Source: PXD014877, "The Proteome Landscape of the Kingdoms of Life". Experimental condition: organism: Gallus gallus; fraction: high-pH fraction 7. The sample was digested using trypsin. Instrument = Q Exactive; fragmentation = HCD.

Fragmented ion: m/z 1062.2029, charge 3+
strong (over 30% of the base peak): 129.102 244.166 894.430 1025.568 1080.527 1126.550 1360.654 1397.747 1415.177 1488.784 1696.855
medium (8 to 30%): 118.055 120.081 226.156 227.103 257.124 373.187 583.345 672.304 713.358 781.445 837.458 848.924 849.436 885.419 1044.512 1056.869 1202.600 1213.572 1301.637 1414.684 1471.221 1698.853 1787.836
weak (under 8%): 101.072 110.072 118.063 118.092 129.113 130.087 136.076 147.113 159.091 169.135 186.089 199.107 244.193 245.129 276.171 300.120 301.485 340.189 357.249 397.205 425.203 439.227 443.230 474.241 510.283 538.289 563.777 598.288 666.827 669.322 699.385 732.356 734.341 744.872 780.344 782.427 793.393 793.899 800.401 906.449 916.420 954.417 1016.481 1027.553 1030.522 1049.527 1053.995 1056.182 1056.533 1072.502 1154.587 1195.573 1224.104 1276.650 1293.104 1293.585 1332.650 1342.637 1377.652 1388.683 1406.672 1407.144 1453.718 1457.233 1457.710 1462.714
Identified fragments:
  147.113 y1 +K
  244.166 y2 +P
  357.249 y3 +I
  583.345 y5 +PE
  781.445 y7 +PT
  1025.568 y9 +PF
  1397.747 y12 +PFQ
  699.385 y12 2+
  800.401 y14 2+ +SD
  1696.855 y15 +P
  848.924 y15 2+
  837.458 b7
  1126.550 b10 +SSD
  563.777 b10 2+
  1213.572 b11 +S
  1360.654 b12 +F
  744.872 b13 2+ +K
  793.393 b14 2+ +P
  1787.836 b16 +SD
  894.430 b16 2+
  1016.481 b18 2+ +PF
  1080.527 b19 2+ +Q
  1202.600 b21 2+ +PF
  1301.637 b23 2+ +PT
  1414.684 b25 2+ +PE
  1471.221 b26 2+ +I
  129.102 y1-H2O
  130.087 y1-NH3
  226.156 y2-H2O
  1457.233 y26-H2O 2+
  1457.710 y26-NH3 2+
  1195.573 b11-H2O
  598.288 b11-H2O 2+
  1342.637 b12-H2O
  672.304 b12-NH3 2+
  885.419 b16-H2O 2+
  1293.104 b23-NH3 2+
  1462.714 b26-NH3 2+
  129.113 a1
  1332.650 a12
  1056.533 p-NH3 3+
  199.107 internal-PT
  227.103 internal-PE
  245.129 internal-PF
  276.171 internal-FK
  300.120 internal-PSD
  340.189 internal-PEI
  373.187 internal-PFQ
  425.203 internal-PTPE
  443.230 internal-PFPT
  538.289 internal-PTPEI
  669.322 internal-PFPTPE
  101.072 Imm-Q
  120.081 Imm-F
  793.899 b14 2+ isotope
  1415.177 b25 2+ isotope
Candidate peptides:
1. RPINQIDSSDSFKPSDPFQPFPTPEIPK | near certain
Theoretical neutral mass: 3183.5877 Da | Intensity explained: 76% | Backbone bonds with an ion: 14 of 27 | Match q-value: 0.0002 | Measured neutral mass: 3183.587 Da